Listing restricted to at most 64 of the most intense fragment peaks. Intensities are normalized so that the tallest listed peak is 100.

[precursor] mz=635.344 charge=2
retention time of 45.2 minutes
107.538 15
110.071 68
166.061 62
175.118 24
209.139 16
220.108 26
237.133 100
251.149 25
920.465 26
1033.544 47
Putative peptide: VHLTLSDSEIR (0.90)
PTMs: none | Monoisotopic mass: 1268.6725 Da | Intensity explained: 75% | Order not fixed by the main ion series: V1-H2, T4-I10
Labelled peaks:
110.071 → Imm-H
175.118 → y1
209.139 → a2
237.133 → b2
251.149 → int(HL)
920.465 → y8
1033.544 → y9

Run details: The sample was prepared from Microbacterium sp. LEw-1055. Proteins separated by SDS-PAGE, bands sliced and digested with trypsin; peptides analysed by nanoLC-MS/MS on a Q Exactive HF with a 180-min gradient. Sample details: strain: Viu22. Digestion of the proteins employed trypsin. Recorded on Q Exactive HF.